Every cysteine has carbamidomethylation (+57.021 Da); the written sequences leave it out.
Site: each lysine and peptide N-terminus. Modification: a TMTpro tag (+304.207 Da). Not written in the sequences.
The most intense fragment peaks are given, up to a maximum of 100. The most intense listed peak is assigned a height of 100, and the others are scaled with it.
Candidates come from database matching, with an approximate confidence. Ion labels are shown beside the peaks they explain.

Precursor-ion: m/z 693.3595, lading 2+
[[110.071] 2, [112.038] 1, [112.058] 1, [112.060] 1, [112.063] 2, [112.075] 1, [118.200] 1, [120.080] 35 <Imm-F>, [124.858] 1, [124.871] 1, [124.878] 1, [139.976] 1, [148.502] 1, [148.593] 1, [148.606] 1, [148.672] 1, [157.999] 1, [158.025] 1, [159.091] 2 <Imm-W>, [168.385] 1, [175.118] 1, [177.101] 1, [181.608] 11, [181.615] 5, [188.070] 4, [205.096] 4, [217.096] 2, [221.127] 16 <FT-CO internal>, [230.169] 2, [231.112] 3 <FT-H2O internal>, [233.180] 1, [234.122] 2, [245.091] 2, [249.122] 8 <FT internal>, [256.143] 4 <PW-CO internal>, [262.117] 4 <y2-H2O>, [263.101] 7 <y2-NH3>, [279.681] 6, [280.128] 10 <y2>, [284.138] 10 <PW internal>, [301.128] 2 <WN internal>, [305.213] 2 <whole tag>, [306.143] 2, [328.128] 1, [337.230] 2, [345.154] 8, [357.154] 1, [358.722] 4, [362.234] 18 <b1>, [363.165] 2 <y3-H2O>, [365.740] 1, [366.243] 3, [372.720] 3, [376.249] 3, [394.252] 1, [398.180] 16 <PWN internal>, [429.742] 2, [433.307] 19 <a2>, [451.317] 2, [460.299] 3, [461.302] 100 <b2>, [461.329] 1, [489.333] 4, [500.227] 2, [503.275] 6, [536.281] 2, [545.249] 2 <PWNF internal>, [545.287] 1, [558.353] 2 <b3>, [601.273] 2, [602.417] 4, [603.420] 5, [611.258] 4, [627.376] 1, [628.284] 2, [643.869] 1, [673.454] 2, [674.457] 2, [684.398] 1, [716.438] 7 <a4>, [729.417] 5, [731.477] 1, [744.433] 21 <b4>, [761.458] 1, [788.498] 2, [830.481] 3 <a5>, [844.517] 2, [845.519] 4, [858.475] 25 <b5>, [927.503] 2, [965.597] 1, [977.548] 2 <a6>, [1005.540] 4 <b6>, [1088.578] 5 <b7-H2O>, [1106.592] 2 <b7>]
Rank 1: GVPWNFTFN
Confidence in the match: almost certain
Alternative assignments: none found
PTMs: only the fixed ones
Precursor mass error: -4.0 ppm
From protein: Protein 4.1 (EPB41, P11171)
Position in protein: 277-285
Organism: Homo sapiens
Measured neutral mass: 1384.704 Da
Termini: one end was not made by the enzyme

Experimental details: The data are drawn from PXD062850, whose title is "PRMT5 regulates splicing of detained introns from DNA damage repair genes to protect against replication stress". Sample organism: Homo sapiens. Experimental condition: material: Merkel cell carcinoma cells. Proteolysis was carried out with trypsin. MS/MS on Orbitrap Eclipse, fragmentation by HCD.